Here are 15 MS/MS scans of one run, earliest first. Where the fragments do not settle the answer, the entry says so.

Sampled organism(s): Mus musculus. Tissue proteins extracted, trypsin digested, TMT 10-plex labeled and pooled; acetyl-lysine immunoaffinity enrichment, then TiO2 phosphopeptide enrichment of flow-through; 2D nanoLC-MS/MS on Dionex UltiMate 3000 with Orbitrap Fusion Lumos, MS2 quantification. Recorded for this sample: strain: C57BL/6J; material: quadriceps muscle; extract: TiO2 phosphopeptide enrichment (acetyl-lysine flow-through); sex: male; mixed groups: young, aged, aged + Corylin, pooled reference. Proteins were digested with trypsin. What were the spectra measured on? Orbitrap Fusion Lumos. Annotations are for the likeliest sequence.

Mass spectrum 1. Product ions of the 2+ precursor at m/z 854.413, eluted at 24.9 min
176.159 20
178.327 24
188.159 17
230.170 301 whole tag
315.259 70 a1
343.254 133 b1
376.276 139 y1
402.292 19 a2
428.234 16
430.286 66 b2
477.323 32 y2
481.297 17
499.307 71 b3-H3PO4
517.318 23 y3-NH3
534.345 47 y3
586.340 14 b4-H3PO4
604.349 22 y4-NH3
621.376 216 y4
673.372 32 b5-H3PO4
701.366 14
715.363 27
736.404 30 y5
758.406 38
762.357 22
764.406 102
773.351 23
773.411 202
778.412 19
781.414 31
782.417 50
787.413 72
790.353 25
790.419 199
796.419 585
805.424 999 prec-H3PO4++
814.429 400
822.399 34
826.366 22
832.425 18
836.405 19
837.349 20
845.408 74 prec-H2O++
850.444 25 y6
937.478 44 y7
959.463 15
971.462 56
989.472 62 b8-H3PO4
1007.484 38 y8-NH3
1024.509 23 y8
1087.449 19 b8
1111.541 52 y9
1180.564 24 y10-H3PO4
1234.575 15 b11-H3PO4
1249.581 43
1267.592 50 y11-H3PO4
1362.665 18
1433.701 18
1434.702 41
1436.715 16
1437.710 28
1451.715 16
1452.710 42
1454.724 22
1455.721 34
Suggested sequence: [TMT6plex]-LSS[Phospho]SSSNDSGTK[TMT6plex] (confidence 90%); else [TMT6plex]-LSSS[Phospho]SSNDSGTK[TMT6plex] (confidence 5%)
Same sequence; the site is what is uncertain.
Mods: a TMT 6/10/11-plex tag on the N-terminus, phosphorylation on S3 and a TMT 6/10/11-plex tag on K12; Chemical formula: C60[13C]8H117N16[15N]2O30P; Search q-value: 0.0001; Protein: AHNAK nucleoprotein (Ahnak, E9Q616); Position in protein: 5628-5639; Measured neutral mass: 1706.811 Da; Residues whose order the peaks leave open: none

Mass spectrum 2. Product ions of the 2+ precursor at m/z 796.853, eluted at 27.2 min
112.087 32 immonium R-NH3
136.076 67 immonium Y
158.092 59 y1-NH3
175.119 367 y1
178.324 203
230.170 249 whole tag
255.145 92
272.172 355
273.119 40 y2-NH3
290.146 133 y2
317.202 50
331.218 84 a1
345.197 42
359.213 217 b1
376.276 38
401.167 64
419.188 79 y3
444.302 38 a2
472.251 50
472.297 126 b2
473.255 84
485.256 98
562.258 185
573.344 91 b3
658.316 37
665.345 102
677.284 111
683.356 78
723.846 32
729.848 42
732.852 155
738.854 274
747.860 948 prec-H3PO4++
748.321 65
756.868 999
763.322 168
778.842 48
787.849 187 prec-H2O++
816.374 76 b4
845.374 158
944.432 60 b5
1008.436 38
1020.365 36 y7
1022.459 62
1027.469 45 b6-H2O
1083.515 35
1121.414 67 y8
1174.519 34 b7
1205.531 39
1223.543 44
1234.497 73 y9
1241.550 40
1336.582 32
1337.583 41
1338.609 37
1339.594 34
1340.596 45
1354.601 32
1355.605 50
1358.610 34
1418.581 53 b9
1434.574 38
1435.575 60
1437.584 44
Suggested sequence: [TMT6plex]-ELTY[Phospho]QTEEDR (confidence 99%)
Mods: a TMT 6/10/11-plex tag on the N-terminus and phosphorylation on Y4; Chemical formula: C61[13C]4H103N15[15N]O28P; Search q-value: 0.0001; Measured neutral mass: 1591.691 Da; Residues whose order the peaks leave open: T6-E7

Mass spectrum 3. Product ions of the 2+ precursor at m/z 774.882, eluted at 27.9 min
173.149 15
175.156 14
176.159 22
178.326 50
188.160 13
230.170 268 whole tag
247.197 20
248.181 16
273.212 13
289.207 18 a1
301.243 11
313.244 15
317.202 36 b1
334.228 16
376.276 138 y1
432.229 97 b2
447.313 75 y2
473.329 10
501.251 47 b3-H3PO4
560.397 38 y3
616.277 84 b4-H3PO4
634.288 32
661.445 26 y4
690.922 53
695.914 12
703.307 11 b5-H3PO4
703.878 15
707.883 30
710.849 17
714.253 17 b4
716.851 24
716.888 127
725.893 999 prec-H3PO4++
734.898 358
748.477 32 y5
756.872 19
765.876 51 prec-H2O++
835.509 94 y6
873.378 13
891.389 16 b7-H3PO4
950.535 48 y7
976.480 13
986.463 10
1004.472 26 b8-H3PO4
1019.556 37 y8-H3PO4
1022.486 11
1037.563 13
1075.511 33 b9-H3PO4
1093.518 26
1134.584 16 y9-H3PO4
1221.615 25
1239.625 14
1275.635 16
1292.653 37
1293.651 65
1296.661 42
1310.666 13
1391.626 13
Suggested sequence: [TMT6plex]-SDS[Phospho]DSSTLAK[TMT6plex] (confidence 99%)
Mods: a TMT 6/10/11-plex tag on the N-terminus, phosphorylation on S3 and a TMT 6/10/11-plex tag on K10; Chemical formula: C55[13C]8H108N13[15N]2O27P; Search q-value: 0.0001; Protein: Protein WWC2 (Wwc2, Q6NXJ0); Position in protein: 1015-1024; Measured neutral mass: 1547.749 Da; Residues whose order the peaks leave open: none

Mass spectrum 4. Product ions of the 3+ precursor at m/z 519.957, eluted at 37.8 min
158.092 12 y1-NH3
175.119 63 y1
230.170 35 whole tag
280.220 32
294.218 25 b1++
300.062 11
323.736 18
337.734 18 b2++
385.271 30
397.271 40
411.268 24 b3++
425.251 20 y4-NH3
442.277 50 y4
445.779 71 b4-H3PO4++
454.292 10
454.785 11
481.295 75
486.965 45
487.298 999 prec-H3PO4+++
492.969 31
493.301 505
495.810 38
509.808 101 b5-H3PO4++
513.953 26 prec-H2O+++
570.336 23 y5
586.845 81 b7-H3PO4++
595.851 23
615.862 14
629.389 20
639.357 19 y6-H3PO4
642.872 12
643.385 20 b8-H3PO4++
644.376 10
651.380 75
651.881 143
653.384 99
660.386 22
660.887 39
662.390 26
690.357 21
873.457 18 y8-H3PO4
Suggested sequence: [TMT6plex]-K[TMT6plex]SFS[Phospho]QPGLR (confidence 99%)
Mods: a TMT 6/10/11-plex tag on the N-terminus, a TMT 6/10/11-plex tag on K1 and phosphorylation on S4; Chemical formula: C61[13C]8H115N16[15N]2O20P; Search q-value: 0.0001; Protein: TBC1 domain family member 1 (Tbc1d1, Q60949); Position in protein: 228-236; Measured neutral mass: 1556.849 Da; Residues whose order the peaks leave open: P6-L8

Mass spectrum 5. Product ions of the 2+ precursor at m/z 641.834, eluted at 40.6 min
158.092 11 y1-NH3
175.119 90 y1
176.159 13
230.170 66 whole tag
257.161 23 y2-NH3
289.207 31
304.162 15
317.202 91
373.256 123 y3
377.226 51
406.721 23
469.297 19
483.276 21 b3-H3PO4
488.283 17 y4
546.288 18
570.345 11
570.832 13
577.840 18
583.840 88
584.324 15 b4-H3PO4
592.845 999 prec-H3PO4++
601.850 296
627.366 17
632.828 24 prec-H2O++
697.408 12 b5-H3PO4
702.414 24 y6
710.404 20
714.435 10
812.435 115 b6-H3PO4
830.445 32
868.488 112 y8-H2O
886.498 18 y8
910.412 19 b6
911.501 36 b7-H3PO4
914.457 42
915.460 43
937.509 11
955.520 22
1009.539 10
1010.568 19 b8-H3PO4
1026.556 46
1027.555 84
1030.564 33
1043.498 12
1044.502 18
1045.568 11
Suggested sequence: [TMT6plex]-S[Phospho]PSTIDVVR (confidence 55%); else [TMT6plex]-SPS[Phospho]TIDVVR (confidence 45%)
Same sequence; the site is what is uncertain.
Protein: Xin actin-binding repeat-containing protein 1 (Xirp1, O70373); Position in protein: 531-539; Measured neutral mass: 1281.653 Da

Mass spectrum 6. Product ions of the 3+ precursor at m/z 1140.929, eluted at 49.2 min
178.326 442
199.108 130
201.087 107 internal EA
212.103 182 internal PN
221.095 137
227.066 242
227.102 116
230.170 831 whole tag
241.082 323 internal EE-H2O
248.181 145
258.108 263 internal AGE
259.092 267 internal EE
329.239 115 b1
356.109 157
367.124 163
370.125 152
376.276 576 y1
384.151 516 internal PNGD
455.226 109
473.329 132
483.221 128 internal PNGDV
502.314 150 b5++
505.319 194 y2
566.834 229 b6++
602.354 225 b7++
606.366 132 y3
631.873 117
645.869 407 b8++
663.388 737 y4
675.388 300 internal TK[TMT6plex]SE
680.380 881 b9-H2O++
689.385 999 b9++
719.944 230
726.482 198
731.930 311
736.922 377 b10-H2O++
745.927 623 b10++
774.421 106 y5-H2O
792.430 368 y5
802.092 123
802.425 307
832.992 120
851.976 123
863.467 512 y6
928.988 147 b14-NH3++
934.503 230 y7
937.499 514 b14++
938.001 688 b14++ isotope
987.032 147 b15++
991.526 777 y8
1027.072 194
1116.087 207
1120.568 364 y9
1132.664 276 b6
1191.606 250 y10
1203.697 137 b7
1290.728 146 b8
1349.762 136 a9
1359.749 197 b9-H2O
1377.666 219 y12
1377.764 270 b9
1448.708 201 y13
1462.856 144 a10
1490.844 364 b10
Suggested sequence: [TMT6plex]-VTK[TMT6plex]SEEASSLPNGDVAGEAEGAAEGTEK[TMT6plex] (confidence 99%)
Mods: a TMT 6/10/11-plex tag on the N-terminus, a TMT 6/10/11-plex tag on K3 and a TMT 6/10/11-plex tag on K28; Chemical formula: C135[13C]12H241N34[15N]3O55; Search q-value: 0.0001; Protein: SH3 domain-binding glutamic acid-rich protein (Sh3bgr, Q9WUZ7); Position in protein: 105-132; Measured neutral mass: 3419.765 Da; Residues whose order the peaks leave open: T2-E5, P11-D14, G17-E18

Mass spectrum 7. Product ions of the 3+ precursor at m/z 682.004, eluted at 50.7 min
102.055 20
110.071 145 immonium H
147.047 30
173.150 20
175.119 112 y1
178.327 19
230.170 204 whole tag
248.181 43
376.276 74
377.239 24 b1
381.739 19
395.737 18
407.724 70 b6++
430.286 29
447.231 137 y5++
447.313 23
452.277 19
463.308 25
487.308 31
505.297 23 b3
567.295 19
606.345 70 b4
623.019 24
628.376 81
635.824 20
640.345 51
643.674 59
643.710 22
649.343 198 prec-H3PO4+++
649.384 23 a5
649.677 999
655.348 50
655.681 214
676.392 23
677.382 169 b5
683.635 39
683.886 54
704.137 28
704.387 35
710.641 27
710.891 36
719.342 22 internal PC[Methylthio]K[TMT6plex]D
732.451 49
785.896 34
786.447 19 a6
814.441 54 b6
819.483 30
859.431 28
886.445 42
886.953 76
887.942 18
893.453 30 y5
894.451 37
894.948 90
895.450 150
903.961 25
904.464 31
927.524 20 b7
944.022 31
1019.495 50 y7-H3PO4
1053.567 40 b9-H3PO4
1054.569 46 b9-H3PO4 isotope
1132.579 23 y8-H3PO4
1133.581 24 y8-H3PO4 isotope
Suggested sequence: [TMT6plex]-FGATAHLGS[Phospho]PC[Methylthio]K[TMT6plex]DR (confidence 99%)
Mods: a TMT 6/10/11-plex tag on the N-terminus, phosphorylation on S9, methylthio (MMTS) blocking on C11 and a TMT 6/10/11-plex tag on K12; Chemical formula: C79[13C]8H141N22[15N]2O26PS2; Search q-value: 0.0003; Protein: ATP-dependent RNA helicase DDX24 (Ddx24, Q9ESV0); Position in protein: 280-293; Measured neutral mass: 2042.990 Da; Residues whose order the peaks leave open: G2-A3, G8-S9, P10-D13

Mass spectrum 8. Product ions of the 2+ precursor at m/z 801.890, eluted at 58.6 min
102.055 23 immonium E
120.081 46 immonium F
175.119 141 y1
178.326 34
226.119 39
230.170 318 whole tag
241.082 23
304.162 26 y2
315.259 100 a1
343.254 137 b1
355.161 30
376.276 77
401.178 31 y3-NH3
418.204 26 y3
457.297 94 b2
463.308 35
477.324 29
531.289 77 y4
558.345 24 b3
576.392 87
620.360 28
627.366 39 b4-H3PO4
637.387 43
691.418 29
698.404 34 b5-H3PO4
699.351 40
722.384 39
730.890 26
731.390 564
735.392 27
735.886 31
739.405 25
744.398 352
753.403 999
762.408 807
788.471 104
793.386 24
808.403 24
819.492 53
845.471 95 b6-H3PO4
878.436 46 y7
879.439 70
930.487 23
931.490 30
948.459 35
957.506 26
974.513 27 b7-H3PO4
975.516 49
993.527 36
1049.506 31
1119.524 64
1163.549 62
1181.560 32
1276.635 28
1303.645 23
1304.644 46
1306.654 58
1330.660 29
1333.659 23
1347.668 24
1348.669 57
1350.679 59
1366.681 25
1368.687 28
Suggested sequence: [TMT6plex]-INTS[Phospho]AFELNER (confidence 98%)
Mods: a TMT 6/10/11-plex tag on the N-terminus and phosphorylation on S4; Chemical formula: C63[13C]4H109N17[15N]O25P; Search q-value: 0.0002; Protein: Titin (Ttn, A2ASS6); Position in protein: 33125-33135; Measured neutral mass: 1601.765 Da; Residues whose order the peaks leave open: A5-E7

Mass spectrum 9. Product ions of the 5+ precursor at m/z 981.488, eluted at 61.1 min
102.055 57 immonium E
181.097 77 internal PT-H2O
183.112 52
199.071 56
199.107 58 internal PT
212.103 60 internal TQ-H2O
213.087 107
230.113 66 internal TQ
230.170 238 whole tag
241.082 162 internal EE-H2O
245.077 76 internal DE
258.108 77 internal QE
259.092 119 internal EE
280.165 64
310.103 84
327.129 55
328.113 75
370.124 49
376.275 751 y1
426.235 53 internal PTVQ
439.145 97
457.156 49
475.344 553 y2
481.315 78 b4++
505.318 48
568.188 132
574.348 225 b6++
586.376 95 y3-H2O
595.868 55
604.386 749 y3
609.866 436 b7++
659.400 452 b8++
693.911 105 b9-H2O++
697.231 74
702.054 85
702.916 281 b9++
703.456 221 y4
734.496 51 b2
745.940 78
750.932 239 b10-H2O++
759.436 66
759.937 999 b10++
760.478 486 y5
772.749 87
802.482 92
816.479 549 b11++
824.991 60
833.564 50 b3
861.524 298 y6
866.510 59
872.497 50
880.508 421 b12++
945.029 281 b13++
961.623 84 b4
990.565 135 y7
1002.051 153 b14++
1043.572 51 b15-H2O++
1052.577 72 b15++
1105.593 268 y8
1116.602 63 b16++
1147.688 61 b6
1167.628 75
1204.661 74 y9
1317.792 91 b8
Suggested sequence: [TMT6plex]-FK[TMT6plex]VQGEAVSNIQENTQT[Phospho]PTVQEESEEEEVDETGVEVK[TMT6plex] (confidence 60%); else [TMT6plex]-FK[TMT6plex]VQGEAVSNIQENTQTPTVQEES[Phospho]EEEEVDETGVEVK[TMT6plex] (confidence 25%); else [TMT6plex]-FK[TMT6plex]VQGEAVSNIQENTQTPT[Phospho]VQEESEEEEVDETGVEVK[TMT6plex] (confidence 15%)
Same sequence; the site is what is uncertain.
Protein: Nascent polypeptide-associated complex subunit alpha (Naca, Q60817); Position in protein: 143-179; Measured neutral mass: 4902.404 Da

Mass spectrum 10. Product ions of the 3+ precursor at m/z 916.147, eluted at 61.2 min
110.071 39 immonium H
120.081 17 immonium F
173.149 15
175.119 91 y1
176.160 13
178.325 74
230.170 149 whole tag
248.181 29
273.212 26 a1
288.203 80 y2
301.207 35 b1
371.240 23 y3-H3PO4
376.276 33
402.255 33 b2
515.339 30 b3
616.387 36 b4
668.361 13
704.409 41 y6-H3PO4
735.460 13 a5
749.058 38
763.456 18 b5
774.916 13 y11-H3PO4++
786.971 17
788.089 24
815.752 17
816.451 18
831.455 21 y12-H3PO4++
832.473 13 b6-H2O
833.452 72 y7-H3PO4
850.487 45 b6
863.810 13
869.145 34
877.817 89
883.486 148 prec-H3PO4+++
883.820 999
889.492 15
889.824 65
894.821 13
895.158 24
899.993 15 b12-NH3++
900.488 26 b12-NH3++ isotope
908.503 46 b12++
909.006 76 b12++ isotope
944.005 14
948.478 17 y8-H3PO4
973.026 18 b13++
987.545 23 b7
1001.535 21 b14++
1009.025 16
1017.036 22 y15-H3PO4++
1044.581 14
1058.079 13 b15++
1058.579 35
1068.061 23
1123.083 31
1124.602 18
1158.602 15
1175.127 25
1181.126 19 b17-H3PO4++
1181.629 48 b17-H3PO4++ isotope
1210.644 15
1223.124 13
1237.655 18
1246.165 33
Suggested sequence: [TMT6plex]-ATLTFSHLNK[TMT6plex]EDEGLYT[Phospho]IR (confidence 99%)
Mods: a TMT 6/10/11-plex tag on the N-terminus, a TMT 6/10/11-plex tag on K10 and phosphorylation on T17; Chemical formula: C114[13C]8H195N28[15N]2O39P; Protein: Myomesin-1 (Myom1, Q62234); Position in protein: 445-463; Measured neutral mass: 2745.419 Da; Residues whose order the peaks leave open: L8-D12, Y16-T17

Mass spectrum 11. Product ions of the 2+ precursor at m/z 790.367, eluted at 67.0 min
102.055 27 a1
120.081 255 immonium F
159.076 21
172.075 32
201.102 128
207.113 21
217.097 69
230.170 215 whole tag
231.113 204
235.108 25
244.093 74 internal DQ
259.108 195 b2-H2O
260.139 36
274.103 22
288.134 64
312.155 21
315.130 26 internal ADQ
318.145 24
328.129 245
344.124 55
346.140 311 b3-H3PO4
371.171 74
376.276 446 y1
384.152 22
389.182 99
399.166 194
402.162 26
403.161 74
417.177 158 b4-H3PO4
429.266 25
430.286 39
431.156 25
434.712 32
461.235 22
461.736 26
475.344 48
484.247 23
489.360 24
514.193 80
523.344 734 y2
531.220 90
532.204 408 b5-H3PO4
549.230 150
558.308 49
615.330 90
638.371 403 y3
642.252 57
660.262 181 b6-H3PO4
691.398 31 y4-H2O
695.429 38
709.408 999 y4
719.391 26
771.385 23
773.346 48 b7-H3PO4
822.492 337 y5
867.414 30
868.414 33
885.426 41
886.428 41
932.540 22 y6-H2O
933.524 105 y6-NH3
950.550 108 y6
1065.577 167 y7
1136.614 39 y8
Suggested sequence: [Acetyl]-SFS[Phospho]ADQIADFK[TMT6plex] (confidence 70%); else [Acetyl]-S[Phospho]FSADQIADFK[TMT6plex] (confidence 30%)
Same sequence; the site is what is uncertain.
Measured neutral mass: 1578.719 Da

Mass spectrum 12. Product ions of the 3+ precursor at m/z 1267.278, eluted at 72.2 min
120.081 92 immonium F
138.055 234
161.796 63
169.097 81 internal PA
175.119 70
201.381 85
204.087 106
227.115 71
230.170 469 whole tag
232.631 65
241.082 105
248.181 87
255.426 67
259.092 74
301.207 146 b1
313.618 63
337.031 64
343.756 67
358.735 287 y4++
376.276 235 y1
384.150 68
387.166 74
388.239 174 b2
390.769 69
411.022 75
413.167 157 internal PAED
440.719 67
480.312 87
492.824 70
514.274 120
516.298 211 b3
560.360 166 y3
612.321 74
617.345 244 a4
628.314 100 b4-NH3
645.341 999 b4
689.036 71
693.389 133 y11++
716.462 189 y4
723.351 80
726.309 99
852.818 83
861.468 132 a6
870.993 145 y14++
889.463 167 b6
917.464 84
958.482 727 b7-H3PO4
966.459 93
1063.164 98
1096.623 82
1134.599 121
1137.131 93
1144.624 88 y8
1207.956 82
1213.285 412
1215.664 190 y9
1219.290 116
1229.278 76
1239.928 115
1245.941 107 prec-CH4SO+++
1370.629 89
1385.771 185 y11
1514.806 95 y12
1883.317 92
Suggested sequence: [TMT6plex]-ASQEPFS[Phospho]PAEDVM[Oxidation]ETDLLEGLAANQDRPSK[TMT6plex] (confidence 98%)
Mods: a TMT 6/10/11-plex tag on the N-terminus, phosphorylation on S7, oxidation on M13 and a TMT 6/10/11-plex tag on K30; Chemical formula: C153[13C]8H258N39[15N]2O60PS; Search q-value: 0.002; Measured neutral mass: 3798.812 Da; Residues whose order the peaks leave open: P5-F6, S7-D16, G20-L21, A23-D26, P28-S29

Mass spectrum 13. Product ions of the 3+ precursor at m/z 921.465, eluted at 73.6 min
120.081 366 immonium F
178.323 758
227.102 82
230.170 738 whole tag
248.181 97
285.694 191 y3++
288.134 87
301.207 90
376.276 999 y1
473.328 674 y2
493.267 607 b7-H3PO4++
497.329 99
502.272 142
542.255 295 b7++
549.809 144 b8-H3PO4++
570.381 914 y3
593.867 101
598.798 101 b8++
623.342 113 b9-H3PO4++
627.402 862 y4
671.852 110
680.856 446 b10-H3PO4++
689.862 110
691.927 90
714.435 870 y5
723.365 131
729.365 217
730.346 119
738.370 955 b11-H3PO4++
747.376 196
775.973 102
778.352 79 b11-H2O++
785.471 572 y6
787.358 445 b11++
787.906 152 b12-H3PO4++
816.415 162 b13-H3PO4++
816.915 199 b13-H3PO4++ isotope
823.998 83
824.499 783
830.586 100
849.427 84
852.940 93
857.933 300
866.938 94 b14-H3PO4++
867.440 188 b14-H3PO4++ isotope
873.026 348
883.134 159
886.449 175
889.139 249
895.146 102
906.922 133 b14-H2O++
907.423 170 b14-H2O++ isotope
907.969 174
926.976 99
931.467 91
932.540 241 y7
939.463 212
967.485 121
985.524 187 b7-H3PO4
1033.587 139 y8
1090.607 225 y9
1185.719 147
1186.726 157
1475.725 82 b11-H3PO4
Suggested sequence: [TMT6plex]-S[Phospho]SRSQLDLFDDVGTFASGPPK[TMT6plex] (confidence 40%); else [TMT6plex]-SS[Phospho]RSQLDLFDDVGTFASGPPK[TMT6plex] (confidence 30%); else [TMT6plex]-SSRS[Phospho]QLDLFDDVGTFASGPPK[TMT6plex] (confidence 25%)
Same sequence; the site is what is uncertain.
Protein: ADP-ribosylation factor GTPase-activating protein 2 (Arfgap2, Q99K28); Position in protein: 336-356; Measured neutral mass: 2761.373 Da

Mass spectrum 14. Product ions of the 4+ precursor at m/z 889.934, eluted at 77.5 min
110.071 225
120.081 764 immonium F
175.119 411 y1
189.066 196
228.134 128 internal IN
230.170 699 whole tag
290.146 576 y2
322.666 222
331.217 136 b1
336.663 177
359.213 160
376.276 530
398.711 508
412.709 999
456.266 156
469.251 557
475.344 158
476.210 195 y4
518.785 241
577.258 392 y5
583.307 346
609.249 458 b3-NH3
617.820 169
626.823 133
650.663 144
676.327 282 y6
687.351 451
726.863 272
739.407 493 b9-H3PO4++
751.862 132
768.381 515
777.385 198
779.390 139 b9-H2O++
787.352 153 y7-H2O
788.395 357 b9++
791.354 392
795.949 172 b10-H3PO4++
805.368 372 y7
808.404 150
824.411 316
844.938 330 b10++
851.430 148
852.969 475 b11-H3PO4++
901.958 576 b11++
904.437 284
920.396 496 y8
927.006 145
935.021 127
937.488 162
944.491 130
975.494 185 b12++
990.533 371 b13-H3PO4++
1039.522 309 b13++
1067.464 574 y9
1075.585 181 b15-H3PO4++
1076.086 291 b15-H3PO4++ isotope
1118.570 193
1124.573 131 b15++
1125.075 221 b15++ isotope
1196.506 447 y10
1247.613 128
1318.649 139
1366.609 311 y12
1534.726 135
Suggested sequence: [TMT6plex]-TQS[Phospho]TFK[TMT6plex]NTEINFQLGIEFDEVTADDR (confidence 80%); else [TMT6plex]-TQST[Phospho]FK[TMT6plex]NTEINFQLGIEFDEVTADDR (confidence 10%); else [TMT6plex]-T[Phospho]QSTFK[TMT6plex]NTEINFQLGIEFDEVTADDR (confidence 5%)
Same sequence; the site is what is uncertain.
Protein: Fatty acid-binding protein, heart (Fabp3, P11404); Position in protein: 54-79; Measured neutral mass: 3555.707 Da

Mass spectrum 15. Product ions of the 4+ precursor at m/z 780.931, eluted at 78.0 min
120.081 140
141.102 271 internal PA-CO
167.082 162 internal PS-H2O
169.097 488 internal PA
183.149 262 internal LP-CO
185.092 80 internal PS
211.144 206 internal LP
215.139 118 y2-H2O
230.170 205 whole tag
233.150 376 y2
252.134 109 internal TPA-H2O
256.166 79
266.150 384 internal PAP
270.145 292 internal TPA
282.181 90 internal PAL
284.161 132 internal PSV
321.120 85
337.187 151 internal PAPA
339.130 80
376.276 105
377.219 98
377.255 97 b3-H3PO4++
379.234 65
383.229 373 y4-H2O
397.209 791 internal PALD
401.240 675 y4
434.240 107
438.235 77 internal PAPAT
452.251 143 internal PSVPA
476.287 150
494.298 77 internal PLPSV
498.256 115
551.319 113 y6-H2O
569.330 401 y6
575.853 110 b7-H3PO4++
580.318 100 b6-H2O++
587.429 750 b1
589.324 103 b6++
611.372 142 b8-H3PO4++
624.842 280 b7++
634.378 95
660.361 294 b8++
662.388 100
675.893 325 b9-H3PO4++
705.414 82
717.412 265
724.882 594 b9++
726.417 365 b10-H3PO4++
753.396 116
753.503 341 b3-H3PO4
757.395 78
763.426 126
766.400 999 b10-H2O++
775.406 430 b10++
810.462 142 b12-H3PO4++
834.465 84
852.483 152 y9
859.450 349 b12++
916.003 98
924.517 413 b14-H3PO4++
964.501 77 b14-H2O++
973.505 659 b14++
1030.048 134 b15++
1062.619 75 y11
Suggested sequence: [TMT6plex]-K[TMT6plex]PS[Phospho]PTQAAETPALDLPLPSVPAPATL (confidence 98%)
Mods: a TMT 6/10/11-plex tag on the N-terminus, a TMT 6/10/11-plex tag on K1 and phosphorylation on S3; Chemical formula: C133[13C]8H233N30[15N]2O44P; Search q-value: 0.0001; Protein: Negative elongation factor B (Nelfb, Q8C4Y3); Position in protein: 555-580; Measured neutral mass: 3119.695 Da; Residues whose order the peaks leave open: P2-Q6, P11-A12, L13-D14, P16-L17, P18-V20, P21-A22, P23-A24, T25-L26